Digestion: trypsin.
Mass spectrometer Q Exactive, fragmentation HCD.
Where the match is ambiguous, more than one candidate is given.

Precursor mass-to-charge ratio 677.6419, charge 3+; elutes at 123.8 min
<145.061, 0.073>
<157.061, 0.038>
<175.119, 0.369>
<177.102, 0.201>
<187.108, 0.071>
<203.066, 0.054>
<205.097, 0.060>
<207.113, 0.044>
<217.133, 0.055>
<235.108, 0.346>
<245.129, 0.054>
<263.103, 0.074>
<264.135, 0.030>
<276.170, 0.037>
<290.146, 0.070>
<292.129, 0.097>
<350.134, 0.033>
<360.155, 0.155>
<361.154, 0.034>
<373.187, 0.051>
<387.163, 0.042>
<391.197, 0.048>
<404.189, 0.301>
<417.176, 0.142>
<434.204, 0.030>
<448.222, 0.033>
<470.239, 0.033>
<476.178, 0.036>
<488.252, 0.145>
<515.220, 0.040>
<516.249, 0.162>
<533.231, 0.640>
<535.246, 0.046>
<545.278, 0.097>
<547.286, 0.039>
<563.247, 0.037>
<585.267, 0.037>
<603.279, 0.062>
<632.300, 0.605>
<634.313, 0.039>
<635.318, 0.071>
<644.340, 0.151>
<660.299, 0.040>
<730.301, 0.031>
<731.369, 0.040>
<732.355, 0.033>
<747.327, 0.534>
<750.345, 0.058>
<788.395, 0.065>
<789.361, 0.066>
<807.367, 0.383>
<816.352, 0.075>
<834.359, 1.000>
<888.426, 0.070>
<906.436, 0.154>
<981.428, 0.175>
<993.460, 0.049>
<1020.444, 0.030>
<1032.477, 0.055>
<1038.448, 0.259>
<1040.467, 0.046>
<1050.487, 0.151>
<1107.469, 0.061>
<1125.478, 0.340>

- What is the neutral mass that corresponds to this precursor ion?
  2029.904 Da. Working: subtract the proton mass 1.00728 from the m/z, then multiply by 3.

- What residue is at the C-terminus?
  R, that is, arginine.

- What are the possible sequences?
  DFKPFDGVSGFSDVENDR
Confidence: secure

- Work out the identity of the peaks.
  145.061 [int SG]; 175.119 [y1]; 177.102 [int GF-CO]; 187.108 [int VS]; 203.066 [int SD]; 205.097 [int GF]; 217.133 [int PF-CO]; 235.108 [a2]; 245.129 [int PF]; 263.103 [b2]; 276.170 [int FK]; 290.146 [y2]; 292.129 [int SGF]; 350.134 [int FSD]; 360.155 [int PFD]; 373.187 [b3-H2O]; 387.163 [y3-NH3]; 391.197 [b3]; 404.189 [y3]; 417.176 [int PFDG]; 470.239 [b4-H2O]; 488.252 [b4]; 515.220 [y4-H2O]; 533.231 [y4]; 563.247 [y10++]; 603.279 [int PFDGVS]; 632.300 [y5]; 635.318 [b5]; 730.301 [y6-NH3]; 747.327 [y6]; 750.345 [b6]; 789.361 [b7-H2O]; 807.367 [b7]; 816.352 [y7-H2O]; 834.359 [y7]; 888.426 [b8-H2O]; 906.436 [b8]; 981.428 [y8]; 993.460 [b9]; 1020.444 [y9-H2O]; 1032.477 [b10-H2O]; 1038.448 [y9]; 1050.487 [b10]; 1107.469 [y10-H2O]; 1125.478 [y10]